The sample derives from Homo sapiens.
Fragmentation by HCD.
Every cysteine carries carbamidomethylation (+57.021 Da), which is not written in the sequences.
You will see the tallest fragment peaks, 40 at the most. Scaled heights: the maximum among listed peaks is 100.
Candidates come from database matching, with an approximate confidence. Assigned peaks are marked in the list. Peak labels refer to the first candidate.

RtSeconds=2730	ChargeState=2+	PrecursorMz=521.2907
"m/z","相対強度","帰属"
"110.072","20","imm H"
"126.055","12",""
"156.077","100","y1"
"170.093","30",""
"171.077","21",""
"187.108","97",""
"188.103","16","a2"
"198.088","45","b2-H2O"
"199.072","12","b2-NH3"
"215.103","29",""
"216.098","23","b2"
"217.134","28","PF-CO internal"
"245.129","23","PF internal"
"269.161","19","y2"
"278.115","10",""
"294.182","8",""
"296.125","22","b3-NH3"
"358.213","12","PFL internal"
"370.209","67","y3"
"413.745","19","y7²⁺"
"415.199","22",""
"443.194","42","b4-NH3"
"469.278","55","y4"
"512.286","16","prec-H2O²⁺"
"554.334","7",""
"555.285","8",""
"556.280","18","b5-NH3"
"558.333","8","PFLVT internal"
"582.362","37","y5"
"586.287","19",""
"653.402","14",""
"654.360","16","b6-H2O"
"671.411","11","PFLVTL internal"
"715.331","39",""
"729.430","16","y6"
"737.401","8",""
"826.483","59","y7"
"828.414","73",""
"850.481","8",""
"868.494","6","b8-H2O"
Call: QSPFLVTLH (secure)
Mods: none
Chemical formula: C49H76N12O13
Error: +1.3 ppm
Stretches of unproven order: Q1-S2